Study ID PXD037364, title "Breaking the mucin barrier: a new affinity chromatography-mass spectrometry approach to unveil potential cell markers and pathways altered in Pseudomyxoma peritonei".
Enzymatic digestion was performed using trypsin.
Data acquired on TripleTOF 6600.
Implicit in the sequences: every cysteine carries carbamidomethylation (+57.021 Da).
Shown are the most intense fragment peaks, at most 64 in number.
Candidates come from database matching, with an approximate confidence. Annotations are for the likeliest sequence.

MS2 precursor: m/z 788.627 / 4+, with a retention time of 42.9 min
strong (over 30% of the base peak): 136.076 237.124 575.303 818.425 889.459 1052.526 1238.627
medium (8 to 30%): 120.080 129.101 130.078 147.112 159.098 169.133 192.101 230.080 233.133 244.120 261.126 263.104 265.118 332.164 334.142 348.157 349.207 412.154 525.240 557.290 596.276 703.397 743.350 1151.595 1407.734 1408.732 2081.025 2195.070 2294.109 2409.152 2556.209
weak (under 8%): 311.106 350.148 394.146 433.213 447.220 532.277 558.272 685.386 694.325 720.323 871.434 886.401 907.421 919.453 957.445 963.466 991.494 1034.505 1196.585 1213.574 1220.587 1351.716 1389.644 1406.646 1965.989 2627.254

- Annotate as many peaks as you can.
  m/z 120.080: imm(F)
m/z 129.101: y1-H2O
m/z 136.076: imm(Y)
m/z 147.112: y1
m/z 233.133: internal M(ox)L-CO
m/z 237.124: a2
m/z 261.126: internal M(ox)L
m/z 263.104: internal FD
m/z 265.118: b2
m/z 311.106: internal YM(ox)
m/z 332.164: internal M(ox)LA
m/z 334.142: internal AFD
m/z 348.157: b3-CH4SO
m/z 349.207: y3
m/z 394.146: b3-H2O
m/z 412.154: b3
m/z 525.240: b4
m/z 532.277: y14+++
m/z 557.290: y5-H2O
m/z 558.272: y5-NH3
m/z 575.303: y5
m/z 596.276: b5
m/z 685.386: y6-H2O
m/z 703.397: y6
m/z 743.350: b6
m/z 818.425: y7
m/z 889.459: y8
m/z 957.445: b8
m/z 1034.505: y9-H2O
m/z 1052.526: y9
m/z 1151.595: y10
m/z 1196.585: y21-NH3++
m/z 1238.627: y11
m/z 1351.716: y12
m/z 1408.732: y13
m/z 1965.989: y17
m/z 2081.025: y18
m/z 2195.070: y19
m/z 2294.109: y20
m/z 2409.152: y21
m/z 2556.209: y22
m/z 2627.254: y23

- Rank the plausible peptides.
  TYM(ox)LAFDVNDEKNWGLSVYADKPETTK
Estimated confidence: high